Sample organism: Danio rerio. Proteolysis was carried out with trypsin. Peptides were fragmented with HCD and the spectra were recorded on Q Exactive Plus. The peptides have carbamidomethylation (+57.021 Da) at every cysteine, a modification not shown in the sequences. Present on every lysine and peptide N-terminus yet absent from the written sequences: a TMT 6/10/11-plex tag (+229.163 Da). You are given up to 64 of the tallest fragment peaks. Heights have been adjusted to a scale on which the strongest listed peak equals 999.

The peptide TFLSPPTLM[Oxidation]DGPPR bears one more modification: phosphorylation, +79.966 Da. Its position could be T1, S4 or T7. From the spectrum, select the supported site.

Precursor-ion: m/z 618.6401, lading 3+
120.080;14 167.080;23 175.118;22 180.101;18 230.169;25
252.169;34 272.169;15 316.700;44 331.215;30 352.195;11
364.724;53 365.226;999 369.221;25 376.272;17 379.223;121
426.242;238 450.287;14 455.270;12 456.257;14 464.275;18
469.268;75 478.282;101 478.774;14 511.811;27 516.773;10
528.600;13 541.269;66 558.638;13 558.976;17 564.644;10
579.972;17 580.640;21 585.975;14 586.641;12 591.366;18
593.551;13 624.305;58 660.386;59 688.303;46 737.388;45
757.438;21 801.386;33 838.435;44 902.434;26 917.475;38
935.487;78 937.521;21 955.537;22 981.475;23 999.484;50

On the basis of b(1) at 331.215, b(2) at 478.282 and b(3) at 591.366, the site that fits is S4, not T1. S4 fits y(8) at 902.434 and y(9) at 999.484; the alternative, T7, fails to. S4 is the modified position, so the peptide reads TFLS[Phospho]PPTLM[Oxidation]DGPPR.

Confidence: firm
Peak identities: 426.24 (y(4)); 478.28 (b(2)); 935.49 (y(9)-CH4SO); 541.27 (y(5)); 660.39 (b(4)-H3PO4); 624.31 (y(6)-CH4SO); 999.48 (y(9)); 688.30 (y(6)); 737.39 (y(7)-CH4SO); 838.44 (y(8)-CH4SO); 801.39 (y(7)); 331.22 (b(1)); 902.43 (y(8)); 369.22 (y(3)); 230.17 (whole tag); 981.48 (y(9)-H2O); 955.54 (b(7)-H3PO4); 175.12 (y(1)); 757.44 (b(5)-H3PO4); 591.37 (b(3)); 272.17 (y(2)); 585.98 (parent-H3PO4+++); 450.29 (a(2)); 120.08 (imm(F)); 352.20 (y(3)-NH3)